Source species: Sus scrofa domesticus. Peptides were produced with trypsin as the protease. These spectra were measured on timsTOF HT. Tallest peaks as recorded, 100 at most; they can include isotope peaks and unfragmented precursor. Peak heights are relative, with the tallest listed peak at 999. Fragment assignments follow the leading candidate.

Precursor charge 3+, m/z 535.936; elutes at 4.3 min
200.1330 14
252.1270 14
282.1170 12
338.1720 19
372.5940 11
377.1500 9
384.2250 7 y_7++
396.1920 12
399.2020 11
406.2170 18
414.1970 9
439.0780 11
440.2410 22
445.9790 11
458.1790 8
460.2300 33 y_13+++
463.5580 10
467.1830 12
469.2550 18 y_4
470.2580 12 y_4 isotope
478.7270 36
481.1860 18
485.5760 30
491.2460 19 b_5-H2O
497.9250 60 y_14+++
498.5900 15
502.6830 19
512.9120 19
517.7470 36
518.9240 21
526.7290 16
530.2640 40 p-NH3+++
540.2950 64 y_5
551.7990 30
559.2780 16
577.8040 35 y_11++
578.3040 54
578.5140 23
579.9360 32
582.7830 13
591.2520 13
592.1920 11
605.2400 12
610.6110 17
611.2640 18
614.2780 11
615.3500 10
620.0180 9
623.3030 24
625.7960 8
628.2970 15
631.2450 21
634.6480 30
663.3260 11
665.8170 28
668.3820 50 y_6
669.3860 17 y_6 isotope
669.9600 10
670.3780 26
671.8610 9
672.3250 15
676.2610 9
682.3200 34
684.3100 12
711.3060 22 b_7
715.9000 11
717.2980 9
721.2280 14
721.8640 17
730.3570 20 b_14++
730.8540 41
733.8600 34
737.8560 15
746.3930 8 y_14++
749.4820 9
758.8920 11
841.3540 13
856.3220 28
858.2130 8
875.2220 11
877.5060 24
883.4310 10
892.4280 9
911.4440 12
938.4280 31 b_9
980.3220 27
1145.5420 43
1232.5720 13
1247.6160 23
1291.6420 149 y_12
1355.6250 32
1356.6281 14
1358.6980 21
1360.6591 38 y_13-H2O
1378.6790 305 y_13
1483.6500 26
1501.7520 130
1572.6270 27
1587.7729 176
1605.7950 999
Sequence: NLSHGSDQVKAHGQK - 99%
Modifications: none
Matched intensity: 25%
Bonds covered: 10 of 14
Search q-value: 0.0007
Termini: one end was not made by the enzyme
Order taken from the database: G5-D7, H12-Q14